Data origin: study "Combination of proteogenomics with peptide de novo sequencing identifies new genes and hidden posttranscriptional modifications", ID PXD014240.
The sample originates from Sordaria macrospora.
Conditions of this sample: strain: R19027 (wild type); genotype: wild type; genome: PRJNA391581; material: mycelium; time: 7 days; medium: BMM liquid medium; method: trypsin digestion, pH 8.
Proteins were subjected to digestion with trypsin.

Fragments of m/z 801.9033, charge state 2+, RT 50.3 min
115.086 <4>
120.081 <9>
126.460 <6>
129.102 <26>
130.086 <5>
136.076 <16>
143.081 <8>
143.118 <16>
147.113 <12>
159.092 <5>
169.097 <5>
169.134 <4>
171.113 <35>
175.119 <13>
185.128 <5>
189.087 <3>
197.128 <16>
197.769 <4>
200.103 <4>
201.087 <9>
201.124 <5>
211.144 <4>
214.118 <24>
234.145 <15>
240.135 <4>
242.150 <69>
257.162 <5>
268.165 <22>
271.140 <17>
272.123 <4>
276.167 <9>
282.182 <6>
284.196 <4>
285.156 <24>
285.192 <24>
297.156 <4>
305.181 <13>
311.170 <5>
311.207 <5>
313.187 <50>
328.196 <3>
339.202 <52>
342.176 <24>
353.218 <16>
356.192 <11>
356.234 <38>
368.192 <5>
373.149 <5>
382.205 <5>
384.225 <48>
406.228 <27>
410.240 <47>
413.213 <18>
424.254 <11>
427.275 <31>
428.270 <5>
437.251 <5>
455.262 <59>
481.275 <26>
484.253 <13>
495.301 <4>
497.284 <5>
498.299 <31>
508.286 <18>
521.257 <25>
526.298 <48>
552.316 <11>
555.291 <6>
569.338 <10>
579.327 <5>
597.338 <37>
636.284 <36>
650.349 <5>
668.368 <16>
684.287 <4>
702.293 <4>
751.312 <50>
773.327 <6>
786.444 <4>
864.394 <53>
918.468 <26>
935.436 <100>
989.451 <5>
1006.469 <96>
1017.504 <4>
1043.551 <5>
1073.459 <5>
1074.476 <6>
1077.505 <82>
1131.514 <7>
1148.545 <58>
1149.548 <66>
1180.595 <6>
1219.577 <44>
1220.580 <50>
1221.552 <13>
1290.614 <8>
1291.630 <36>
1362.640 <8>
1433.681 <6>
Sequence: GLAAAAAAAALDDDTASK
Estimated confidence: almost certain
PTMs: none
Theoretical neutral mass: 1601.7897 Da
Mass error: +1.5 ppm
Backbone bonds with an ion: 16 of 17
Species: Sordaria macrospora
Interpreted peaks: 115.086 internal AA-CO, 129.102 y_1-H2O, 130.086 y_1-NH3, 143.081 internal AA, 143.118 a_2, 147.113 y_1, 171.113 b_2, 185.128 internal LA, 214.118 internal AAA, 234.145 y_2, 242.150 b_3, 285.156 internal AAAA, 285.192 a_4, 305.181 y_3, 313.187 b_4, 384.225 b_5, 406.228 y_4, 437.251 b_6-H2O, 455.262 b_6, 508.286 b_7-H2O, 521.257 y_5, 526.298 b_7, 569.338 a_8, 579.327 b_8-H2O, 597.338 b_8, 636.284 y_6, 668.368 b_9, 751.312 y_7, 864.394 y_8, 935.436 y_9, 989.451 y_10-NH3, 1006.469 y_10, 1077.505 y_11, 1131.514 y_12-NH3, 1148.545 y_12, 1149.548 y_12 iso1, 1219.577 y_13, 1220.580 y_13 iso1, 1290.614 y_14